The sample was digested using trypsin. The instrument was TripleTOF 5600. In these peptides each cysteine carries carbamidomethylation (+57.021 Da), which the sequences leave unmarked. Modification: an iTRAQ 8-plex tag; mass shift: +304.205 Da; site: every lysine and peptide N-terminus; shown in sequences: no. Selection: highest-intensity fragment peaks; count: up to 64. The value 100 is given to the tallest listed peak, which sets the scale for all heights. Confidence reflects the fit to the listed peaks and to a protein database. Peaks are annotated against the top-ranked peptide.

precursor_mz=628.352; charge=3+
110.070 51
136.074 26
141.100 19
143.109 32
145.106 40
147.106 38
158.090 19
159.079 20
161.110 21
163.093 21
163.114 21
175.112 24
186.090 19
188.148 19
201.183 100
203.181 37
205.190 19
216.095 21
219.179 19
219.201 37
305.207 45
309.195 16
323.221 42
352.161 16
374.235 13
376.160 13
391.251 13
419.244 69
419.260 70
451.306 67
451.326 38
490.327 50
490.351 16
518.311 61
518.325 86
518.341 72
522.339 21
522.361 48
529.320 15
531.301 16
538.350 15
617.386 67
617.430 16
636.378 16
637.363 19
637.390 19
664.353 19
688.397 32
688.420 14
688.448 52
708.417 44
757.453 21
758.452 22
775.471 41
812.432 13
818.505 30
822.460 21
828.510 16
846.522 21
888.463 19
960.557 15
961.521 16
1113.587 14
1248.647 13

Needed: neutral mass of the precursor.
First m/z − 1.00728, then × 3: 1882.034 Da.

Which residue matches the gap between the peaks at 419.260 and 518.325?
Gap: 99.065 | Match: valine (V) | Residue mass: 99.068

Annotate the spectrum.
451.326 [y1]; 522.361 [y2]; 637.390 [y3]; 708.417 [y4]; 822.460 [y5]; 419.260 [b1]; 518.325 [b2]; 617.386 [b3]; 688.420 [b4]; 775.471 [b5]; 846.522 [b6]; 960.557 [b7]; 1248.647 [y10-H2O]; 757.453 [b5-H2O]; 758.452 [b5-NH3]; 828.510 [b6-H2O]; 490.327 [a2]

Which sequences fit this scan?
NVVASANTNAN[Deamidated]AK
Certainty: 0.99

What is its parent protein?
Auxin efflux carrier component (Ahy_B05g075339, A0A444Z114), residues 343 to 355 (not unique: other genes encoding it, 1).

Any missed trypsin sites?
There are none.

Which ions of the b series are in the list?
b1, b2, b3, b4, b5, b6 and b7.